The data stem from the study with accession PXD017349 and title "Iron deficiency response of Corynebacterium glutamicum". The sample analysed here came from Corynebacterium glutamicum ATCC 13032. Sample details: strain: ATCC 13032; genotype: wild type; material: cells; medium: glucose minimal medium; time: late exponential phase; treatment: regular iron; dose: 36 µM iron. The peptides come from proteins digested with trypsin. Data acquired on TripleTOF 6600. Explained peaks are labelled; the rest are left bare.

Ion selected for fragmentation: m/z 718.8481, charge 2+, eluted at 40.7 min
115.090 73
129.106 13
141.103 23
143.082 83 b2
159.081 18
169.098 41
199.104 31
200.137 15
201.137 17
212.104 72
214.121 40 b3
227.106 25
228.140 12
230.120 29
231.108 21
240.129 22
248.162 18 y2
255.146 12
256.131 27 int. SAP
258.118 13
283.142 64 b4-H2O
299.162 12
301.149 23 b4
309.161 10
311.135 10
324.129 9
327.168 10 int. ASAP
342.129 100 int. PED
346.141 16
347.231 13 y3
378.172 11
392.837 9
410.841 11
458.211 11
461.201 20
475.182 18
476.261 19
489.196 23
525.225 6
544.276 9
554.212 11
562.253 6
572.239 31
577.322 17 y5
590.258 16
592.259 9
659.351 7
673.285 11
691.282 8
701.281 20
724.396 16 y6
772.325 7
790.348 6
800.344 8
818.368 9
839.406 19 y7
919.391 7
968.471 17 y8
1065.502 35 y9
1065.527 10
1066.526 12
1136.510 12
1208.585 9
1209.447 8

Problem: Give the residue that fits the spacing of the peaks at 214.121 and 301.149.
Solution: A difference of 87.028 is observed; it matches serine (S), residue mass 87.032.

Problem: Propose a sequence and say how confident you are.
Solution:
1) AAASAPEDFTEVTK [0.99]

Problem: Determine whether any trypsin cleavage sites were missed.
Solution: It has none.

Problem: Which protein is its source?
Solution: 2-oxoglutarate dehydrogenase E1/E2 component (odhA, Q8NRC3), residues 1074 to 1087.

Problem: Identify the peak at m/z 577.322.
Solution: Ion: y5. m/z: 577.322. Corresponds to the last 5 residues (TEVTK), charge 1+.

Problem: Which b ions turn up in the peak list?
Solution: b2, b3 and b4.